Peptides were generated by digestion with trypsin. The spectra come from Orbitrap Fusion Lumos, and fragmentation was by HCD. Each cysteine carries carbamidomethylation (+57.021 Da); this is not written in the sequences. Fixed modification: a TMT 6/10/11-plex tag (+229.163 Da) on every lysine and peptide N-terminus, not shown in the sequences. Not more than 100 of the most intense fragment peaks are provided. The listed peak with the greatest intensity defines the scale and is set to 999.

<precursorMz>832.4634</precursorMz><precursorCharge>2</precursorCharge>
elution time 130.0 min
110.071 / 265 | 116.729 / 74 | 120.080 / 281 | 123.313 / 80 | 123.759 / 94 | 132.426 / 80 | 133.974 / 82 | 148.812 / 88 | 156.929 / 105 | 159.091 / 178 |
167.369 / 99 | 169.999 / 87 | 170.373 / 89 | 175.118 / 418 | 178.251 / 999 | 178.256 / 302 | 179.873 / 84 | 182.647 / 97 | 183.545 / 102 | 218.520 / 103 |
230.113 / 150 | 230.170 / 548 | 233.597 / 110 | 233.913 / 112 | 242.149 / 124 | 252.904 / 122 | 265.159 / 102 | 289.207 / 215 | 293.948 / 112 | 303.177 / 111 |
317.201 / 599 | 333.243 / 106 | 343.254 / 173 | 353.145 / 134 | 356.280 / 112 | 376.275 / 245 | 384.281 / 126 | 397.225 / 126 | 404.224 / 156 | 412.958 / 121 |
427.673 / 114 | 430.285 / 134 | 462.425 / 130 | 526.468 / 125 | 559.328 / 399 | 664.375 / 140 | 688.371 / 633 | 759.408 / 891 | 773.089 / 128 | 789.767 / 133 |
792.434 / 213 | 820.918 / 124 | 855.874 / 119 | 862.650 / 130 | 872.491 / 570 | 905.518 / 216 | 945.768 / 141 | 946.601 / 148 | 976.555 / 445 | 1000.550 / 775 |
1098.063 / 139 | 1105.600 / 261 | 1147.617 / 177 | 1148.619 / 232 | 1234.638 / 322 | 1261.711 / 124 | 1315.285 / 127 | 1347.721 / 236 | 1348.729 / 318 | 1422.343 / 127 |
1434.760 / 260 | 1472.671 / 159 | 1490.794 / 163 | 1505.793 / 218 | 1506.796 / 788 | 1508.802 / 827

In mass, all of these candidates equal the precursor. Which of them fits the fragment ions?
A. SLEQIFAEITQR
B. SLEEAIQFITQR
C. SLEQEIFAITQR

It is B, SLEEAIQFITQR. Number of matched b and y ions: 10 for A, 18 for B and 10 for C.

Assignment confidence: firm
Fragment matches: {"120.080": "imm F", "175.118": "y1", "230.113": "int. TQ", "230.170": "tag ion", "242.149": "int. IQ", "289.207": "a1", "303.177": "y2", "317.201": "b1", "404.224": "y3", "430.285": "b2", "559.328": "b3", "664.375": "y5", "688.371": "b4", "759.408": "b5", "792.434": "y6", "872.491": "b6", "905.518": "y7", "976.555": "y8", "1000.550": "b7", "1105.600": "y9", "1147.617": "b8", "1148.619": "b8 isotope", "1234.638": "y10", "1347.721": "y11", "1348.729": "y11 isotope"}